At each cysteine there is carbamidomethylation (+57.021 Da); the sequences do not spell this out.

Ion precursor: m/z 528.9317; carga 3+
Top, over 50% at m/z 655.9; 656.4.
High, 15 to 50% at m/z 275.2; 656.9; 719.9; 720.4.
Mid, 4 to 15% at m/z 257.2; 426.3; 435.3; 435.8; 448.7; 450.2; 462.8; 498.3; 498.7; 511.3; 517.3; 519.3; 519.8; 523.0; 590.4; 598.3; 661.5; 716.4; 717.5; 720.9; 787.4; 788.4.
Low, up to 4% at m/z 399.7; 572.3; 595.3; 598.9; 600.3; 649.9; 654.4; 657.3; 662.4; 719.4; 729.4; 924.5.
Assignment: MVREAEAHAAEDKK
Chance of being right: 99%
Could also be: none close
Modified residues: none
Formula: C65H109N21O23S
Precursor error: +0.4 ppm
Bond coverage: 8 of 13
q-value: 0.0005
Protein: Chaperone protein DnaK (dnaK, A0A1E7YMD0)
Position in protein: 515-528
Measured neutral mass: 1583.773 Da
Assignments: {"y2": 275.2, "y7++": 399.7, "y8-H2O++": 426.3, "y8++": 435.3, "b8++": 462.8, "b9++ or b4-H2O": 498.3, "y4": 519.3, "y5-H2O": 572.3, "y5": 590.4, "b11++": 598.3, "b12++": 655.9, "y6": 661.5, "y6 isotope": 662.4, "b6": 716.4, "b13++": 719.9, "b7": 787.4, "b7 isotope": 788.4, "b8": 924.5}

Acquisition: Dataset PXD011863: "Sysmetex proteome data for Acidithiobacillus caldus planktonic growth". Sample species: Acidithiobacillus caldus. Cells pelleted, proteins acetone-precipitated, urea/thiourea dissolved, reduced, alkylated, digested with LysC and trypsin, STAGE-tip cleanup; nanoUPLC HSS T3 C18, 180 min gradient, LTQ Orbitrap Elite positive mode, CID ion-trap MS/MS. Conditions of this sample: material: planktonic cells. The digest was prepared with trypsin. The spectra were recorded on LTQ Orbitrap Elite. Fragment masses are of low resolution, good to about 0.5 m/z.